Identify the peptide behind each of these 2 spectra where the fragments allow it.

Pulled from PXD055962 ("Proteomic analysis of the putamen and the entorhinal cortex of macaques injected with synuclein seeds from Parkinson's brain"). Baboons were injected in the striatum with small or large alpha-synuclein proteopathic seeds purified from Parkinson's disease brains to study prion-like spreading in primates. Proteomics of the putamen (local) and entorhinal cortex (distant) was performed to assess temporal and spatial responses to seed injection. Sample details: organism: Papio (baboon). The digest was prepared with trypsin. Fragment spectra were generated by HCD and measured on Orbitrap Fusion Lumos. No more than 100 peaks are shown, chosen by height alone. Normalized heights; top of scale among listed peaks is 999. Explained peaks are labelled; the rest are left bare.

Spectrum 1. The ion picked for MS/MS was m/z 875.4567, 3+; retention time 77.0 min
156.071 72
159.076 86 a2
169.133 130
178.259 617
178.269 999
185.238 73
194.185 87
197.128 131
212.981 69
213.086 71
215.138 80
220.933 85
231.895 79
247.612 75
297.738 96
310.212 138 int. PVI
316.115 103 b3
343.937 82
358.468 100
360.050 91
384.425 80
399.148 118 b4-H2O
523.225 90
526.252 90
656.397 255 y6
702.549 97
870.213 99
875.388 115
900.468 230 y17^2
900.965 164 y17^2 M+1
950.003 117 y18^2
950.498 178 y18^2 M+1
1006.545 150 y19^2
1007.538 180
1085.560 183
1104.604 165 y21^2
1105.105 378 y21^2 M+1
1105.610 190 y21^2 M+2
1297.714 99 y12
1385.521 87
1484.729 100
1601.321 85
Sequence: GEETPVIVGSALC[Propionamide]ALEGRDPELGLK
Probability: 35%
Observed mass: 2623.348 Da

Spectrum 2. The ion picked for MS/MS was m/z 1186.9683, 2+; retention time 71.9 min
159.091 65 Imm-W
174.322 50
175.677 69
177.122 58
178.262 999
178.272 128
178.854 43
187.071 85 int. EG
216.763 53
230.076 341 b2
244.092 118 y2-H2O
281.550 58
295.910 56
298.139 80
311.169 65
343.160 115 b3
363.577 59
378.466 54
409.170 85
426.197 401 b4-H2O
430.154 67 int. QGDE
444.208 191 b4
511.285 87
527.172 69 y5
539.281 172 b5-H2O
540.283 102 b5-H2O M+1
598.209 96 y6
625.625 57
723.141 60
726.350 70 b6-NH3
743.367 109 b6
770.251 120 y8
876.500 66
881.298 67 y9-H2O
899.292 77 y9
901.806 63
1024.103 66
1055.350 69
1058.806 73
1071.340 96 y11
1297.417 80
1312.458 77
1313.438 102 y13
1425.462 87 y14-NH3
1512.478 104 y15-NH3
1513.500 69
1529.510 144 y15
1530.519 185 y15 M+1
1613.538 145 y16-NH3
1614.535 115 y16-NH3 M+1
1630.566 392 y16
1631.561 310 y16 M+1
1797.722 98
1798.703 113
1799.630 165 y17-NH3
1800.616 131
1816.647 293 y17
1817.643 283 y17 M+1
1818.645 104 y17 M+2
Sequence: DNLTLWTSENQGDEGDAGEGEN and a sodium ion in place of a proton (+21.982 Da), position not fixed by the fragments
Probability: 90%
From protein: Tyrosine 3-monooxygenase/tryptophan 5-monooxygenase activation protein beta (YWHAB, A0A096NX85)
Observed mass: 2371.922 Da